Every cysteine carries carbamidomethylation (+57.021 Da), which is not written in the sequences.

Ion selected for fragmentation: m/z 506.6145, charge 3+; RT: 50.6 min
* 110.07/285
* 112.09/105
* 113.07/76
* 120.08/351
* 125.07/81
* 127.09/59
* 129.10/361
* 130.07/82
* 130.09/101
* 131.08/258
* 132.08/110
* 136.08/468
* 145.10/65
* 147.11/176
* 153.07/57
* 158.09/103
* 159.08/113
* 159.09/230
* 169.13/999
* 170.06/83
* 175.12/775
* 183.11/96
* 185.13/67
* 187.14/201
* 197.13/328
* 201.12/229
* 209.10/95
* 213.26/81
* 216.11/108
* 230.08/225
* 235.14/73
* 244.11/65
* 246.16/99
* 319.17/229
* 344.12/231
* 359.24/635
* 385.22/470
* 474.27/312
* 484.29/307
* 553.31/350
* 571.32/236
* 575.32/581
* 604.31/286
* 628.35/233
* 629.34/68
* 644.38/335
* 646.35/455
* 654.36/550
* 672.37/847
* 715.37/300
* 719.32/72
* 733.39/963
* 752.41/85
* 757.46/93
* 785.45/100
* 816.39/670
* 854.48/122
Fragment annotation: 112.09 (Imm-R-NH3) | 127.09 (b2-NH3^2) | 131.08 (int(SA-CO)) | 158.09 (y1-NH3) | 159.08 (int(SA)) | 175.12 (y1) | 183.11 (int(LS-H2O)) | 185.13 (int(LA)) | 201.12 (int(LS)) | 246.16 (y2) | 359.24 (y3) | 385.22 (b3) | 474.27 (y4) | 484.29 (b4) | 553.31 (b5-H2O) | 571.32 (b5) | 575.32 (y5) | 628.35 (y6-H2O) | 644.38 (a6) | 646.35 (y6) | 654.36 (b6-H2O) | 672.37 (b6) | 715.37 (y7-H2O) | 733.39 (y7) | 757.46 (a7) | 785.45 (b7) | 854.48 (b8-H2O)
Peptide: RIDVSTLSATDLAR (confidence 0.99)
Modified residues: none
Calculated mass: 1516.8209 Da
Precursor mass error: +0.5 ppm
Cleavages seen: 11 of 13
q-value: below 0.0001
Neutral mass: 1516.822 Da
Order not fixed by the main ion series: R1-D3

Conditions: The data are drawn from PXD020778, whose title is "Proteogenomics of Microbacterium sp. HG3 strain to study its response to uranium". Sample origin: Microbacterium sp. The sample: strain: HG3. Digest: trypsin. Mass spectrometer used: Q Exactive HF.